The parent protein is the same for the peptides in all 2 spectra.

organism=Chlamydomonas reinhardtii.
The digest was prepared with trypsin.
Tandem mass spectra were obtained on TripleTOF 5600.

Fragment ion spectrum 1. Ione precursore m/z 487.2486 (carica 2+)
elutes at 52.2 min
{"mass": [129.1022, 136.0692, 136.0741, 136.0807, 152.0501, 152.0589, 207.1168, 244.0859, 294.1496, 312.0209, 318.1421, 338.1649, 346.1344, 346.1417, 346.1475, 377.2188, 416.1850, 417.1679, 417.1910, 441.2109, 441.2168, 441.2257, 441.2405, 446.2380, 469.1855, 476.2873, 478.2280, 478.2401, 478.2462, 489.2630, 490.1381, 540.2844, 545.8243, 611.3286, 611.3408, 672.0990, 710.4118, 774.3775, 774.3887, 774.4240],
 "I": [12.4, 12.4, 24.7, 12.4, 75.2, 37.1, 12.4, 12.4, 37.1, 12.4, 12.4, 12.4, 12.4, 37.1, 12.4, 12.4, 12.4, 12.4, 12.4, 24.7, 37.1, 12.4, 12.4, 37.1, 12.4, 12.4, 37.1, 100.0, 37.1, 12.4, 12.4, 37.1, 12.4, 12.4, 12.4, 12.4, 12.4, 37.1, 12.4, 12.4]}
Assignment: QAYAVFM[Oxidation]K
Posterior probability: 0.99
Peak assignments: 478.2401 = parent-H2O^2+ | 294.1496 = y2 | 346.1417 = b3-NH3 | 441.2168 = y3 | 540.2844 = y4 | 136.0741 = imm. Y | 129.1022 = y1-H2O | 377.2188 = y3-CH4SO | 416.1850 = b4-H2O | 476.2873 = y4-CH4SO | 611.3286 = y5 | 774.3887 = y6

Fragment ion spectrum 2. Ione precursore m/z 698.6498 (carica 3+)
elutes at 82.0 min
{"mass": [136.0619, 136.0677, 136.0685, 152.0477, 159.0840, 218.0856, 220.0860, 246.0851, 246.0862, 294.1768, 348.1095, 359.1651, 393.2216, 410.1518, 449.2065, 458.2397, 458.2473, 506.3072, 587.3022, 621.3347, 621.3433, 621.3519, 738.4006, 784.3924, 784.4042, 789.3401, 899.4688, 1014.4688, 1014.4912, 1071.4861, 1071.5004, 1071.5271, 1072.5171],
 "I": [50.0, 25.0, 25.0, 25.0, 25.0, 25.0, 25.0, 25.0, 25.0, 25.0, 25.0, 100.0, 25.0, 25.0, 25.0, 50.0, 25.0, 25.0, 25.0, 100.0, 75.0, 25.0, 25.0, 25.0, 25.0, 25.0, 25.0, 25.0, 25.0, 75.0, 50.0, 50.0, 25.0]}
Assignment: NMLVESDYAGDDYDLFAR
Posterior probability: 0.99
Peak assignments: 621.3347 = y5 | 1071.4861 = y9 | 458.2397 = b4 | 246.0862 = b2 | 393.2216 = y3 | 506.3072 = y4 | 784.4042 = y6 | 789.3401 = b7 | 1014.4688 = y8

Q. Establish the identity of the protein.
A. Large ribosomal subunit protein uL4 C-terminal domain-containing protein (CHLRE_09g397697v5, A8J0I0).

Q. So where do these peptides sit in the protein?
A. QAYAVFMK (50-57), NMLVESDYAGDDYDLFAR (382-399).

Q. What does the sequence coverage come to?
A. Coverage 6% (26/410 residues).